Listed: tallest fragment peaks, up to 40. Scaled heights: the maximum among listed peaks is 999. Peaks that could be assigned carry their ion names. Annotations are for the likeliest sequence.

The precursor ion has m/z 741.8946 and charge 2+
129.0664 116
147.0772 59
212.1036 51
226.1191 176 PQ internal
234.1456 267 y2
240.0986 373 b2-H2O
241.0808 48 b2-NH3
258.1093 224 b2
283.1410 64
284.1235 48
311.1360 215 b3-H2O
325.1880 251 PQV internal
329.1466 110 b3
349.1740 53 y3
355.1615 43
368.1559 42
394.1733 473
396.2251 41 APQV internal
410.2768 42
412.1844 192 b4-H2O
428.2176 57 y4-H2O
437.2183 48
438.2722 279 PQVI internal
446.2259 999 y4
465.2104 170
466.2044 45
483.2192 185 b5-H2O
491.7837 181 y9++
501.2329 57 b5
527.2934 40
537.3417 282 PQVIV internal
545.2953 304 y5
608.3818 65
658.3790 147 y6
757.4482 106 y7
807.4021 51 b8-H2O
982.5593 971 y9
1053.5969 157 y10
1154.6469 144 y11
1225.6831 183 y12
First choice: Q[+0.9840]QATAPQVIVPDSK [0.90]; QQ[+0.9840]ATAPQVIVPDSK [0.10]
Localization is not certain.
Molecular formula: C64H107N17O23 | Matched intensity: 82% | From protein: Transcription initiation factor IIA subunit 1 (GTF2A1, P52655) | Species: Homo sapiens | Precursor neutral mass: 1481.775 Da

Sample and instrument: The sample comes from Homo sapiens. Peptides were fragmented with HCD.